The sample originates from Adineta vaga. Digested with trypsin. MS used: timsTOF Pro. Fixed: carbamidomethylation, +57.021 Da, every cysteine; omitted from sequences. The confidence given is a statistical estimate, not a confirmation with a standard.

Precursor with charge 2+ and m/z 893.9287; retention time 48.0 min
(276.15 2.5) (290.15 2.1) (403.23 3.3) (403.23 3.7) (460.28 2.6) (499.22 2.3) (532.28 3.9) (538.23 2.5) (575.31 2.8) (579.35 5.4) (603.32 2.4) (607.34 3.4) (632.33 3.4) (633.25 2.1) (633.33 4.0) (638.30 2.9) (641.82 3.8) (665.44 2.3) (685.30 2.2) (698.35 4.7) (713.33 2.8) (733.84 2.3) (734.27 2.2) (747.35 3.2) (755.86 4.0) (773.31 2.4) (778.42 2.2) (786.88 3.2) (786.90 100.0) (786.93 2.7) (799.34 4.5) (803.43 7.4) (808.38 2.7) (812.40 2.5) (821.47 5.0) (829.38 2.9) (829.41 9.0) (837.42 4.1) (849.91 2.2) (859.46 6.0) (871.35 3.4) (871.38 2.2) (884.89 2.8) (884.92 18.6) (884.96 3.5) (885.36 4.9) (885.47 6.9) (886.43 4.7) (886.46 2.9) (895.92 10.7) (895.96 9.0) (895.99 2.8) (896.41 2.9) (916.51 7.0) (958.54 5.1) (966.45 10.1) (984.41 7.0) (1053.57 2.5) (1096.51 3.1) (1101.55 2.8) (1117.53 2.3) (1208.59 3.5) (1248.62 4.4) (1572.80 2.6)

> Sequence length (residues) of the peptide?
Its length is 16 residues.

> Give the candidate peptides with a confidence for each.
EFDNGNGHLSLAEIDR - confident

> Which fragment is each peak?
403.23 y3; 532.28 y4; 603.32 y5; 632.33 y12-H2O++; 698.35 y13++; 734.27 b7; 747.35 y14-NH3++; 755.86 y14++; 803.43 y7; 829.41 y15++; 871.35 b8; 884.92 prec-H2O++; 916.51 y8; 984.41 b9; 1053.57 y9

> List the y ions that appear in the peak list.
y3, y4, y5, y7, y8, y9, y13, y14 and y15.